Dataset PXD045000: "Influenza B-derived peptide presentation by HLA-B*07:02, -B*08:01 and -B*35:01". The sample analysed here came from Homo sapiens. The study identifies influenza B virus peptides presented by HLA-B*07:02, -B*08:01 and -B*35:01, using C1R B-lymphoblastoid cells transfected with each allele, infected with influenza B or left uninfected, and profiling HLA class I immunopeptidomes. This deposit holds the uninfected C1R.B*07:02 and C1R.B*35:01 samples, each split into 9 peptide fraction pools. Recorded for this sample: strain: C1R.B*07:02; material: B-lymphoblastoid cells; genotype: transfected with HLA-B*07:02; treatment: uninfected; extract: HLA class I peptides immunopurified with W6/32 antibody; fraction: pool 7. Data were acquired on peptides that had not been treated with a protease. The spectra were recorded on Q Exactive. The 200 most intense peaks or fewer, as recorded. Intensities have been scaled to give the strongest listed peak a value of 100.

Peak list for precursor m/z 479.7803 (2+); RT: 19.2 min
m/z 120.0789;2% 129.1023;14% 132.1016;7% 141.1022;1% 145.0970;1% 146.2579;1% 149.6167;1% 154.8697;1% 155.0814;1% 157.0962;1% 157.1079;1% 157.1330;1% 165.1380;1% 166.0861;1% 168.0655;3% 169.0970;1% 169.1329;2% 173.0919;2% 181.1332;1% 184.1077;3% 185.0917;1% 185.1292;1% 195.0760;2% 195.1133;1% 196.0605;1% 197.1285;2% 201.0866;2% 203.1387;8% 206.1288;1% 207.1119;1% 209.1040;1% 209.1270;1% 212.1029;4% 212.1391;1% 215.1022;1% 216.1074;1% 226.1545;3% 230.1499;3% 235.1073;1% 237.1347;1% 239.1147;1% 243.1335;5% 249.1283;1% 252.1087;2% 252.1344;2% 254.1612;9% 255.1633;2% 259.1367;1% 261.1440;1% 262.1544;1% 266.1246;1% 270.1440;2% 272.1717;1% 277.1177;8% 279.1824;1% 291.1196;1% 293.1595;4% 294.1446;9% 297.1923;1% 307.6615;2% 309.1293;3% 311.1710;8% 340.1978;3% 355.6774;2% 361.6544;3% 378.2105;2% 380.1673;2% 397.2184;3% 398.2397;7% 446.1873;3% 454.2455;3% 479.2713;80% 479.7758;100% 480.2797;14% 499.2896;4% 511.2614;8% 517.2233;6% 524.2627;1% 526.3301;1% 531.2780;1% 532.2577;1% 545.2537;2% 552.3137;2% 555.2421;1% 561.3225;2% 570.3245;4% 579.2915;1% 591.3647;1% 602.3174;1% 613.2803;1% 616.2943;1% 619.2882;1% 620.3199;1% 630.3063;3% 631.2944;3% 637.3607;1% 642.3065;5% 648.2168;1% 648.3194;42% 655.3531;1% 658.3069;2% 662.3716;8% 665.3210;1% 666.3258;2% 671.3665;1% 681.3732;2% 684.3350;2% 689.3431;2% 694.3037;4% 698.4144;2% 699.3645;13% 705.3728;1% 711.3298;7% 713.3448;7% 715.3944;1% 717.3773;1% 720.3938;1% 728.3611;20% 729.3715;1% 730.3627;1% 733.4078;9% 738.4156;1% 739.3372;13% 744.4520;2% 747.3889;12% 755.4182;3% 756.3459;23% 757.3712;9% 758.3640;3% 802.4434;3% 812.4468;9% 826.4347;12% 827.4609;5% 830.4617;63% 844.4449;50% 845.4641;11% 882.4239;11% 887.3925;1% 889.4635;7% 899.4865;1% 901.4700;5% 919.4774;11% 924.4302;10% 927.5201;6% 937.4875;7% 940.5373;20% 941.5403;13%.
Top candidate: KPATKTAEL
Reliability: 0.99
Alternatives: none in contention
Chemical formula: C42H75N11O14 | Calculated mass: 957.5495 Da | Precursor mass error: -3.6 ppm | Share of listed intensity explained: 16% | Bonds covered: 7 of 8 | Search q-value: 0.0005 | Protein: Protein SON (SON, P18583) | Residues: 206-214 | Protein's organism: Homo sapiens | Order not fixed by the main ion series: T6-A7
Marked peaks:
  132.1016 y(1) +L
  261.1440 y(2) +E
  561.3225 y(5) +KTA
  662.3716 y(6) +T
  733.4078 y(7) +A
  830.4617 y(8) +P
  226.1545 b(2) +KP
  297.1923 b(3) +A
  398.2397 b(4) +T
  526.3301 b(5) +K
  698.4144 b(7) +TA
  827.4609 b(8) +E
  243.1335 y(2)-H2O
  715.3944 y(7)-H2O
  812.4468 y(8)-H2O
  209.1270 b(2)-NH3
  279.1824 b(3)-H2O
  252.1344 int PAT-H2O
  270.1440 int PAT
  499.2896 int PATKT
  570.3245 int PATKTA
Likely co-fragmented peptide: NPVHNGHAL [z=2] - y(2) 203.1387, b(2) 212.1029, b(3) 311.1710, y(3) 340.1978, y(4) 397.2184, y(5) 511.2614, y(6) 648.3194, y(7) 747.3889, y(8) 844.4449